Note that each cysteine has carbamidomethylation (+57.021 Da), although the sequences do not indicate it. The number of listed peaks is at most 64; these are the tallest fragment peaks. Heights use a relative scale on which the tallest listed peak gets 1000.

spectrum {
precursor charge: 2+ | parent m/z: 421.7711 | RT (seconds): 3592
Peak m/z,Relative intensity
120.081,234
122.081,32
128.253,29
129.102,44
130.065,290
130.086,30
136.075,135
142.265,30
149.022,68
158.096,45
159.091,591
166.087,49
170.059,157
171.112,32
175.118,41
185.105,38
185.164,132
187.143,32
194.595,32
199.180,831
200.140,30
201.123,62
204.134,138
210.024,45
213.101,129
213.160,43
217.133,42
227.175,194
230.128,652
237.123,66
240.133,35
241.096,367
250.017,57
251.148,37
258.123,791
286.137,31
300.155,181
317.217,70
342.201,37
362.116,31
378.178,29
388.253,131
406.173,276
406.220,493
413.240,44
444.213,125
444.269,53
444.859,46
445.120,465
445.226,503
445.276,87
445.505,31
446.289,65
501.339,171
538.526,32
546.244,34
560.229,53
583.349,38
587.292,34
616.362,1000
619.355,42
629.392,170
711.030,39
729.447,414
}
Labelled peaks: 204.134 is y(2) +GK | 317.217 is y(3) +L | 388.253 is y(4) +A | 501.339 is y(5) +L | 616.362 is y(6) +D | 729.447 is y(7) +L | 227.175 is b(2) +LL | 342.201 is b(3) +D | 129.102 is y(1)-H2O | 130.086 is y(1)-NH3 | 199.180 is a(2) | 300.155 is int(DLA) | 413.240 is int(LDLA)
Rank 1: LLDLALGK
Chance of being right: 99%
Modified residues: none | Elemental formula: C39H71N9O11 | Monoisotopic mass: 841.5273 Da | Precursor mass error: +0.4 ppm | Share of listed intensity explained: 32% | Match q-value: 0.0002 | Source protein: Alpha-amylase 1A (AMY1A, P0DUB6) | Protein's organism: Homo sapiens | Measured neutral mass: 841.528 Da

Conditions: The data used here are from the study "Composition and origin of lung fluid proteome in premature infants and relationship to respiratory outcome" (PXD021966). The sample was sourced from Homo sapiens. Global proteomics of tracheal aspirate and plasma from intubated extremely premature infants with lung injury, to find the composition and origin of lung fluid proteins and candidate biomarkers of later respiratory outcome. This deposit contains tracheal aspirate and plasma runs from different infants. Protein digestion was performed with trypsin. Spectra from Q Exactive, fragmentation method HCD.